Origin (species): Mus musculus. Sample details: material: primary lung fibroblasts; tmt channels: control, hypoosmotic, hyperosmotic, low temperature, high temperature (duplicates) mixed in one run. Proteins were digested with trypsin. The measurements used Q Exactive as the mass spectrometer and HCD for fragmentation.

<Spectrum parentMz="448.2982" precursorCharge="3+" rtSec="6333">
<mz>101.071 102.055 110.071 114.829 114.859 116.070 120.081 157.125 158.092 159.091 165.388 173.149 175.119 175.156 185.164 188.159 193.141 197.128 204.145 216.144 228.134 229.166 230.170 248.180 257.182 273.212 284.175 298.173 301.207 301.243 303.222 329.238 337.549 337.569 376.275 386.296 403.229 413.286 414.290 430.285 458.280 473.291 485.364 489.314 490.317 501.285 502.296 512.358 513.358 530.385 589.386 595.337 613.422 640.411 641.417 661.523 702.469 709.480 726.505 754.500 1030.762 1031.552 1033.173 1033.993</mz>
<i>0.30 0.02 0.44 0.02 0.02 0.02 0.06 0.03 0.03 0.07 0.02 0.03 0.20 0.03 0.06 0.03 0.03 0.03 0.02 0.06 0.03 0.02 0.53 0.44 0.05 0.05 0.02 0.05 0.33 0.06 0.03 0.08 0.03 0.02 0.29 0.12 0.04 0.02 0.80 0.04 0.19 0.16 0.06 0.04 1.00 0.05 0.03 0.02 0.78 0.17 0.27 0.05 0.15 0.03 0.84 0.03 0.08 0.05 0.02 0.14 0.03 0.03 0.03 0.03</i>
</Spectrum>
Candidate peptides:
- [+229.1629]-AIVQLVNK[+229.1629] (confidence 99%)
Molecular formula: C56[13C]8H113N13[15N]2O15
Calculated mass: 1341.8750 Da
Error: -1.6 ppm
Bond coverage: 7 of 7
Order taken from the database: none
Assignments: 376.28 (y1+), 490.32 (y2+), 589.39 (y3+), 702.47 (y4+), 301.21 (b1+), 414.29 (b2+), 513.36 (b3+), 641.42 (b4+), 754.50 (b5+), 473.29 (y2-NH3+), 273.21 (a1+), 386.30 (a2+), 485.36 (a3+), 613.42 (a4+), 726.51 (a5+), 228.13 (int. VQ), 101.07 (imm(Q)), 230.17 (whole tag)